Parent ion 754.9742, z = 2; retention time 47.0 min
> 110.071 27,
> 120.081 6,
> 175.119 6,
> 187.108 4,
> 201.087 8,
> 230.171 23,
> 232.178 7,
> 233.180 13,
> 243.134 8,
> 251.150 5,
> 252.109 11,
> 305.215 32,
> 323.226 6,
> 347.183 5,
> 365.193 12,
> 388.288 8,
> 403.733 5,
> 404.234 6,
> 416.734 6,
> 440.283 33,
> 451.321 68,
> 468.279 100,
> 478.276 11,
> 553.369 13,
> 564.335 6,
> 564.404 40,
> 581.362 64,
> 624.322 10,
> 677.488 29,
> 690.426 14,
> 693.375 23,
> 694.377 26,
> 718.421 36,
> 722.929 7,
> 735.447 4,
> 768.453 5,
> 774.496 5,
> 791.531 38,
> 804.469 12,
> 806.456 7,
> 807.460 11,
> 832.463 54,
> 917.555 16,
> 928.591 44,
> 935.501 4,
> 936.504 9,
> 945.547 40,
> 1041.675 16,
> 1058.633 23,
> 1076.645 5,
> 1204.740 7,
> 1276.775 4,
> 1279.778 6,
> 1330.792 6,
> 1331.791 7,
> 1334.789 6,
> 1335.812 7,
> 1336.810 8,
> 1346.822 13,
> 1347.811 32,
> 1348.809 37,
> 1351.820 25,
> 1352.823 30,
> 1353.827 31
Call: [TMTpro]-YIHNLLK[TMTpro]
Posterior probability: 99%
PTMs: a TMTpro tag on the N-terminus and a TMTpro tag on K7 | Molecular formula: C59[13C]14H119N13[15N]4O16 | Theoretical neutral mass: 1507.9372 Da | Mass error: -2.2 ppm | Matched intensity: 63% | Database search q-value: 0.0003 | Protein: Nuclear speckle splicing regulatory protein 1 (NSRP1, Q9H0G5) | Order taken from the database: none
Interpreted peaks: 110.071 is imm. H | 251.150 is internal-IH | 252.109 is internal-HN | 305.215 is intact tag | 365.193 is internal-IHN | 416.734 is b_4^2+ | 440.283 is a_1 | 451.321 is y_1 | 468.279 is b_1 | 478.276 is internal-IHNL | 553.369 is a_2 | 564.404 is y_2 | 581.362 is b_2 | 677.488 is y_3 | 690.426 is a_3 | 718.421 is b_3 | 791.531 is y_4 | 804.469 is a_4 | 832.463 is b_4 | 917.555 is a_5 | 928.591 is y_5 | 945.547 is b_5 | 1041.675 is y_6 | 1058.633 is b_6

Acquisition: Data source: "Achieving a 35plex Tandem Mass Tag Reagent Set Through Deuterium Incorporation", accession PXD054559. The sample was prepared from Homo sapiens. The sample: material: cells. The protease used was trypsin. Fragmentation by HCD.